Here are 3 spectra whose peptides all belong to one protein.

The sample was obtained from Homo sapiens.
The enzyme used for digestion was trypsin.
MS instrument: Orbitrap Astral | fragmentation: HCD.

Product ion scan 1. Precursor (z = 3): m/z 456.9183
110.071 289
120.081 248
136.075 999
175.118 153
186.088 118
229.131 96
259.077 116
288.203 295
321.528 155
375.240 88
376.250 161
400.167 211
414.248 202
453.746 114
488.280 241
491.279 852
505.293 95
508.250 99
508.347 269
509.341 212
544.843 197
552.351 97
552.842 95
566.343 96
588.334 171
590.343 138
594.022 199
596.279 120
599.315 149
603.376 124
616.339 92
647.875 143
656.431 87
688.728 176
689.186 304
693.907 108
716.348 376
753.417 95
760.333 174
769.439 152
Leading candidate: (tmtpro)-ADVYQAELR (almost certain)
Matched peaks: 136.075 is Imm-Y | 175.118 is y1 | 288.203 is y2 | 376.250 is b1 | 488.280 is y4 | 491.279 is b2 | 590.343 is b3 | 599.315 is y5-NH3 | 616.339 is y5 | 753.417 is b4

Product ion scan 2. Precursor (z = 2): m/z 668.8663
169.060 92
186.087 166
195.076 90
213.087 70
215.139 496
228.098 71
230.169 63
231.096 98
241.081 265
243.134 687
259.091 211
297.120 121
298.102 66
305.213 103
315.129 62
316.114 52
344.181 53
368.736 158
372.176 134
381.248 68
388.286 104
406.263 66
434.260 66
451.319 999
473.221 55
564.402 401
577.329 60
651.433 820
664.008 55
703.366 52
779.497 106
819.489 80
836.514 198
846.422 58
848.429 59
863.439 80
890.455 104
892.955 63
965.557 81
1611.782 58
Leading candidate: LEEEGQSLK(tmtpro) (almost certain)
Matched peaks: 186.087 is internal GQ | 215.139 is a2 | 231.096 is internal EE-CO | 241.081 is internal EE-H2O | 243.134 is b2 | 259.091 is internal EE | 297.120 is internal EGQ-H2O | 298.102 is internal EEG-H2O | 305.213 is whole tag | 315.129 is internal EGQ | 316.114 is internal EEG | 344.181 is a3 | 372.176 is b3 | 381.248 is y4-H2O^2 | 451.319 is y1 | 564.402 is y2 | 651.433 is y3 | 779.497 is y4 | 819.489 is y5-NH3 | 836.514 is y5 | 965.557 is y6

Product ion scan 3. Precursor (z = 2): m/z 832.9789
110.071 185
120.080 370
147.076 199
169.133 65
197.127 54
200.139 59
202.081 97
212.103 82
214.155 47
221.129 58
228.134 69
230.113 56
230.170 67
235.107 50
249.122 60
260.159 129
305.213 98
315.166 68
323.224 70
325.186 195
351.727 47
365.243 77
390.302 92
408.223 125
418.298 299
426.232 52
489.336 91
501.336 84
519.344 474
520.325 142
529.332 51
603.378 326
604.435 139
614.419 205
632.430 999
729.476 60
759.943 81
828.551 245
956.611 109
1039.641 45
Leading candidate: (tmtpro)-ITIPVQTFSNLQ (almost certain)
Matched peaks: 120.080 is Imm-F | 147.076 is y1 | 169.133 is internal PV-CO | 197.127 is internal PV | 200.139 is internal VQ-CO | 202.081 is internal SN | 212.103 is internal QT-H2O | 221.129 is internal TF-CO | 228.134 is internal VQ | 230.113 is internal QT | 235.107 is internal FS | 249.122 is internal TF | 260.159 is y2 | 305.213 is whole tag | 315.166 is internal SNL | 325.186 is internal PVQ | 390.302 is a1 | 418.298 is b1 | 426.232 is internal PVQT | 501.336 is b2-H2O | 519.344 is b2 | 604.435 is a3 | 614.419 is b3-H2O | 632.430 is b3 | 729.476 is b4 | 828.551 is b5 | 956.611 is b6 | 1039.641 is b7-H2O

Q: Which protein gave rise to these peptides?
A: Glial fibrillary acidic protein (GFAP, P14136).

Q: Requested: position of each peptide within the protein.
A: ADVYQAELR (113-121), LEEEGQSLK (331-339), ITIPVQTFSNLQ (377-388).

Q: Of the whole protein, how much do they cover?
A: 30 of 432 residues; coverage 7%.